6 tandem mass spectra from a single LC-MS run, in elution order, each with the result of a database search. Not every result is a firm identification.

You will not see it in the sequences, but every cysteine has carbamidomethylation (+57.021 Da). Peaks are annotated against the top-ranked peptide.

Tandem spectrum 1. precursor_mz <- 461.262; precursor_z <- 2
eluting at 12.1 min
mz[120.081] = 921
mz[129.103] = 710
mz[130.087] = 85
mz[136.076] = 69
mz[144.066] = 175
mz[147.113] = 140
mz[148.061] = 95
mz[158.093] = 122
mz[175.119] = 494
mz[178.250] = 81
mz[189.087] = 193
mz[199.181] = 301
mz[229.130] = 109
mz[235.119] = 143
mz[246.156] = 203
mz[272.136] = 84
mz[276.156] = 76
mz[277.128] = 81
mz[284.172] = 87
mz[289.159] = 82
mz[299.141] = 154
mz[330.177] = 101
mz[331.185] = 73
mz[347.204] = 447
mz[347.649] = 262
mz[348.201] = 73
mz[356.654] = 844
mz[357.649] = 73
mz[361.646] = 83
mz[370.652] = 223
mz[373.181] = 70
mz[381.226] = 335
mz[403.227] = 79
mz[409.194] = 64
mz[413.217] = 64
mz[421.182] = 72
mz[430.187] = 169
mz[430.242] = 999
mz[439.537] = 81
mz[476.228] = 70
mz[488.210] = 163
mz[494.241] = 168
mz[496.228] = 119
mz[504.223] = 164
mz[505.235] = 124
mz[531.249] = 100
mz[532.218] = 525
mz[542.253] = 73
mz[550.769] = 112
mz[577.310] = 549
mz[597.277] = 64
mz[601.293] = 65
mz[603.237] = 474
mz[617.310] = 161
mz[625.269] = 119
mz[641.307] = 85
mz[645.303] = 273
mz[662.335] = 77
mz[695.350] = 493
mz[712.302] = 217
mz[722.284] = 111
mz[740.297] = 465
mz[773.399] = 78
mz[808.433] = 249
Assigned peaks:
147.113 → y1+ +K
284.172 → y2+ +H
381.226 → y3+ +P
695.350 → y6+ +GQE
808.433 → y7+ +L
129.103 → y1-H2O+
130.087 → y1-NH3+
199.181 → a2+
Proposed peptides:
  ILGQEPHK (more likely than not)
Measured neutral mass: 920.509 Da
Probable co-eluting peptide: DTDRDHFM[Oxidation]TAR (3+), giving y1+ 175.119, y2+ 246.156, y3+ 347.204, b4+ 488.210, y4+ 494.241, b5+ 603.237, y5+ 641.307, b6+ 740.297

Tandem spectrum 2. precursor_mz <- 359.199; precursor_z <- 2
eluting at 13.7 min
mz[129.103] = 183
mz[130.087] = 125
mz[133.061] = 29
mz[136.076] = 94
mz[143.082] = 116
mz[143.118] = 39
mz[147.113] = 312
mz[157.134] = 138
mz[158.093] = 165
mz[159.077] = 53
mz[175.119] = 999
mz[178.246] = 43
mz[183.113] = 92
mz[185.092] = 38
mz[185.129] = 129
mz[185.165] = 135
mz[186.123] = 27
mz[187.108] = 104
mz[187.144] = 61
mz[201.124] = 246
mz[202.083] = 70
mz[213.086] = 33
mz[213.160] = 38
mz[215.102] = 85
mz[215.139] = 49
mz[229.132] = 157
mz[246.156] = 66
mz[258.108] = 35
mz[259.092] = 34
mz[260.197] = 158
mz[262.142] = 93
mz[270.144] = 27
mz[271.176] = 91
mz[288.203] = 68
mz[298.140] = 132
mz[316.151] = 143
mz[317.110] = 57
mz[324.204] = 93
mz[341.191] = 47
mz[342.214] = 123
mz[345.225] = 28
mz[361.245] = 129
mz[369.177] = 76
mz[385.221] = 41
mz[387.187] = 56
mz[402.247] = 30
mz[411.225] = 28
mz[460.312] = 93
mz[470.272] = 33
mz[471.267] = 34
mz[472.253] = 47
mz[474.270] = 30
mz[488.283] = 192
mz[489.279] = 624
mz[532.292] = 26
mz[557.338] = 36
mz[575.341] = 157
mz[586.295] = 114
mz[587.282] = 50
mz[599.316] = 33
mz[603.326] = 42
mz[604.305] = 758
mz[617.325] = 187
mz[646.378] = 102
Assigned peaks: -
Proposed peptides: none found
Measured neutral mass: 716.383 Da
Several fragments fit a peptide of similar m/z: AADVTIK (2+), giving b2+ 143.082, y1+ 147.113, b3+ 258.108, y2+ 260.197, y3+ 361.245, y4+ 460.312, y5+ 575.341, y6+ 646.378

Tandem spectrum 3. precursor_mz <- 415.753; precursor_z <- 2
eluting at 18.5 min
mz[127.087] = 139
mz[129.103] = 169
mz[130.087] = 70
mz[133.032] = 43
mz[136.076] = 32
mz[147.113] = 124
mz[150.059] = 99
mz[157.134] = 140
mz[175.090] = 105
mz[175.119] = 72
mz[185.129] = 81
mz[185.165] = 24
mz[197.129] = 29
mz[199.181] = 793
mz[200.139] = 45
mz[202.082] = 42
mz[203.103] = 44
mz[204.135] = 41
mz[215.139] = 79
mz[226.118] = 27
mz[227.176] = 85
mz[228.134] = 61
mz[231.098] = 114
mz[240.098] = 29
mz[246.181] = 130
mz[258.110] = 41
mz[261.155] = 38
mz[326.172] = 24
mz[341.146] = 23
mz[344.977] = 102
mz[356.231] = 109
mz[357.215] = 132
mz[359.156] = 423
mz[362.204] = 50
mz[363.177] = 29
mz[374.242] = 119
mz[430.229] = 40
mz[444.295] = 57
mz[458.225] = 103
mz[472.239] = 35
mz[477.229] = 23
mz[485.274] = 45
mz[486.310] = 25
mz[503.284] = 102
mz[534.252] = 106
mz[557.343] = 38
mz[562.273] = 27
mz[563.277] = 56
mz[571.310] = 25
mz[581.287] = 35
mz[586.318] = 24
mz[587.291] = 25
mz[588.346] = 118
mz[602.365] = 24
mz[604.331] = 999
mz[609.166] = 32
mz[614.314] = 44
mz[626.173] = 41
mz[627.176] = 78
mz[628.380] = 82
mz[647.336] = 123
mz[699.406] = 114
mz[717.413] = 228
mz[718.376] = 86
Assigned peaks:
147.113 → y1+ +K
246.181 → y2+ +V
374.242 → y3+ +Q
503.284 → y4+ +E
604.331 → y5+ +T
717.413 → y6+ +I
227.176 → b2+ +LI
129.103 → y1-H2O+
130.087 → y1-NH3+
356.231 → y3-H2O+
357.215 → y3-NH3+
485.274 → y4-H2O+
586.318 → y5-H2O+
699.406 → y6-H2O+
199.181 → a2+
197.129 → internal-IT-H2O
200.139 → internal-QV-CO
203.103 → internal-TE-CO
215.139 → internal-IT
228.134 → internal-QV
231.098 → internal-TE
240.098 → internal-EQ-H2O
258.110 → internal-EQ
341.146 → internal-TEQ-H2O
359.156 → internal-TEQ
458.225 → internal-TEQV
472.239 → internal-ITEQ
Proposed peptides:
  LITEQVK (highly likely)
Chemical formula: C37H67N9O12 | Theoretical neutral mass: 829.4909 Da | Protein: SLH domain-containing protein (Moth_0188, Q2RM16) | Species: Moorella thermoacetica | Measured neutral mass: 829.491 Da

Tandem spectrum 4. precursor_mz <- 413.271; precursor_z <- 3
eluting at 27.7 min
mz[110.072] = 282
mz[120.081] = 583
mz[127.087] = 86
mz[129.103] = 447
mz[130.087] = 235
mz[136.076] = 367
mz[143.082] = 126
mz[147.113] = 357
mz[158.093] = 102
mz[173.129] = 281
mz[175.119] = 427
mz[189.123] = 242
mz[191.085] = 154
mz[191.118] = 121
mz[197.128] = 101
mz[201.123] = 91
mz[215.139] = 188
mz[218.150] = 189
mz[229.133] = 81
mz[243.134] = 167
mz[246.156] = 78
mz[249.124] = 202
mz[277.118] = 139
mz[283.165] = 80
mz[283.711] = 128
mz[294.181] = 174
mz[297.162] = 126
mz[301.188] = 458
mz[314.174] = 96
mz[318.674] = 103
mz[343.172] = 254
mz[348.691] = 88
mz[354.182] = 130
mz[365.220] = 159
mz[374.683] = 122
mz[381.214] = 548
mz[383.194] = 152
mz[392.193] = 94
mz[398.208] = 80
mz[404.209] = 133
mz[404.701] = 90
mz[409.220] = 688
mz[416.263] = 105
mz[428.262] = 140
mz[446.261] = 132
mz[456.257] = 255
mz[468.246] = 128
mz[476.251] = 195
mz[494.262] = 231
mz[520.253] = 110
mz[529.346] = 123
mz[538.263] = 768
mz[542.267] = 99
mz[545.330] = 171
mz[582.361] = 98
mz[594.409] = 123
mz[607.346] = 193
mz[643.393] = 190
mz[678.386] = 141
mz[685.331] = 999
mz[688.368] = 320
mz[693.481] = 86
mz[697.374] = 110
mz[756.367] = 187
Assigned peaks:
147.113 → y1+ +K
218.150 → y2+ +A
446.261 → y4+ +LD
545.330 → y5+ +V
594.409 → b5+
693.481 → b6+ +V
129.103 → y1-H2O+
130.087 → y1-NH3+
201.123 → y2-NH3+
Proposed peptides:
  KRPVLVVLDAK (highly likely)
Chemical formula: C57H104N16O14 | Theoretical neutral mass: 1236.7918 Da | Measured neutral mass: 1236.791 Da
Probable co-eluting peptide: AAFEYAR (2+), giving b2+ 143.082, y1+ 175.119, y2+ 246.156, y3+ 409.220, y4+ 538.263, y5+ 685.331, y6+ 756.367

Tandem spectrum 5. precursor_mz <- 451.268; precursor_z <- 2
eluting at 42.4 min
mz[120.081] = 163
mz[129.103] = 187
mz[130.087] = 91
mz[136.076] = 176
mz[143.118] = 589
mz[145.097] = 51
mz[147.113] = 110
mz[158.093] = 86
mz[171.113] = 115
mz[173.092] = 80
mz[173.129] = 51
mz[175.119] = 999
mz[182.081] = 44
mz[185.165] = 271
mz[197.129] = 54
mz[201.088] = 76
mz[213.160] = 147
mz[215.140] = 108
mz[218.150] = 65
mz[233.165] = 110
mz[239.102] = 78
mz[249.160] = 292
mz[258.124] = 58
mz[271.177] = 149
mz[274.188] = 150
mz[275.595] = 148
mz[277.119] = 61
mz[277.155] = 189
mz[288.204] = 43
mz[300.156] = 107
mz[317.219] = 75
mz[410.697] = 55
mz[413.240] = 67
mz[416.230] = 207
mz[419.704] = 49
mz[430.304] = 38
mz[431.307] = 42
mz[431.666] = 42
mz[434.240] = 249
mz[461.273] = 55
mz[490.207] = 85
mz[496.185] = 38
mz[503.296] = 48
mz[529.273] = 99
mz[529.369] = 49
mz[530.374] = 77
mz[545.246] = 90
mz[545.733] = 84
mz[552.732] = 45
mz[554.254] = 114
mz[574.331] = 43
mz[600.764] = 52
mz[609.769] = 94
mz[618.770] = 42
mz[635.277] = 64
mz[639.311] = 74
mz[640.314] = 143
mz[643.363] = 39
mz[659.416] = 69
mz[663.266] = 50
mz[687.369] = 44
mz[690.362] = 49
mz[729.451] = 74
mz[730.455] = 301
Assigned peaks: -
Proposed peptides: unknown
Measured neutral mass: 900.521 Da

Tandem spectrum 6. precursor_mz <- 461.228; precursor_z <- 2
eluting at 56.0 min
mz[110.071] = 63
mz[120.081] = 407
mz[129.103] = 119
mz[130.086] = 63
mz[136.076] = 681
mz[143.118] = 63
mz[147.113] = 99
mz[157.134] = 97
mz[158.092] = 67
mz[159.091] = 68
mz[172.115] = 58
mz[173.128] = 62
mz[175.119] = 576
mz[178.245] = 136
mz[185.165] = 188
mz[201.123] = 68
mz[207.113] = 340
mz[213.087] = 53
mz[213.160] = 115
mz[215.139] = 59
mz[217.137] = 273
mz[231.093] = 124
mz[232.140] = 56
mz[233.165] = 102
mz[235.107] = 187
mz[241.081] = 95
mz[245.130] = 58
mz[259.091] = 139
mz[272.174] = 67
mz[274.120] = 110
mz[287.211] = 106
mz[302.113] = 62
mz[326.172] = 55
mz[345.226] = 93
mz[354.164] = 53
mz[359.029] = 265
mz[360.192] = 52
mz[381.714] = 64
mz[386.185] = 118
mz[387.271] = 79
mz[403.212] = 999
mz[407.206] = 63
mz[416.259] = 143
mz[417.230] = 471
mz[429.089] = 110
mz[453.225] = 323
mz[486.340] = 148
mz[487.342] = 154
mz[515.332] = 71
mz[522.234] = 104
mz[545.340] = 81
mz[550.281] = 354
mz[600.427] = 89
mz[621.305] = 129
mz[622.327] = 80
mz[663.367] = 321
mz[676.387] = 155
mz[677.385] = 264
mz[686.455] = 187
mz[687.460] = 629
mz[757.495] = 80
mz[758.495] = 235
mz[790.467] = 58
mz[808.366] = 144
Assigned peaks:
175.119 → y1+ +R
403.212 → y3+ +PM
550.281 → y4+ +F
663.367 → y5+ +L
259.091 → b2+ +EE
158.092 → y1-NH3+
386.185 → y3-NH3+
241.081 → b2-H2O+
354.164 → b3-H2O+
120.081 → Imm-F
Proposed peptides:
  EELFPMR (more likely than not)
Measured neutral mass: 920.441 Da
Probable co-eluting peptide: YASLVVLR (2+), giving b2+ 235.107, y3+ 387.271, y4+ 486.340, y6+ 686.455, y7+ 757.495

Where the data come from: Derived from Moorella thermoacetica ATCC 39073. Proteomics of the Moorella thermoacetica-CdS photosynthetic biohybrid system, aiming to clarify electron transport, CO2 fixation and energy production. Conditions of this sample: strain: ATCC 39073. For digestion, trypsin was used. Data were collected with HCD fragmentation on Orbitrap Fusion Lumos.